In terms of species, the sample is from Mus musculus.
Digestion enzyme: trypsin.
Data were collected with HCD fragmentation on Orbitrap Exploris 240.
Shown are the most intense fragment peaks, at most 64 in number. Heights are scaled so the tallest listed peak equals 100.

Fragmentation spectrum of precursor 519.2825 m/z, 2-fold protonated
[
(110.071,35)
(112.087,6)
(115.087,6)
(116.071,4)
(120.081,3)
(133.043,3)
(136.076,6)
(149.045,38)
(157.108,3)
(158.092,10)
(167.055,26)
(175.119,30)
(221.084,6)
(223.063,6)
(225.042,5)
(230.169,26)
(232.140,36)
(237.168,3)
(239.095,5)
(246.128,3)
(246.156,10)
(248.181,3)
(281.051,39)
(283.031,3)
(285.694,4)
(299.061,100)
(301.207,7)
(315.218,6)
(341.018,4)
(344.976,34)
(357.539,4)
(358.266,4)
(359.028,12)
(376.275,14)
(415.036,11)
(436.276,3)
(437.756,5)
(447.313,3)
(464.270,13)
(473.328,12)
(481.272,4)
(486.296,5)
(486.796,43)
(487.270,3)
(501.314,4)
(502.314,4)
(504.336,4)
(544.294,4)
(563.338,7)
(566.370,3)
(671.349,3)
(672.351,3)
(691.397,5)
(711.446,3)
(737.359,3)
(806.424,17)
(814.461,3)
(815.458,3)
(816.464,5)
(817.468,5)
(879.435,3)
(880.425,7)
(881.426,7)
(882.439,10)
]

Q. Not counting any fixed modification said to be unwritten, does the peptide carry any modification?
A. Yes, the following: a TMT 6/10/11-plex tag on the N-terminus.

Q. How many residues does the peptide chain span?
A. It has 7 residues.

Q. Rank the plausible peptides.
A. [+229.1629]-AYVQDGR - 98%

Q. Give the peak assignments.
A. [(232.140, "y2"), (175.119, "y1"), (230.169, "cleaved tag"), (806.424, "b5"), (464.270, "b2"), (158.092, "y1-17"), (563.338, "b3"), (301.207, "b1"), (112.087, "imm R-17"), (136.076, "imm Y"), (691.397, "b4"), (737.359, "y6"), (436.276, "a2"), (157.108, "y1-18")]

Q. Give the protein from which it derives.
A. Serine peptidase inhibitor, Kazal type 5 (Spink5, Q148R4), residues 167 to 173.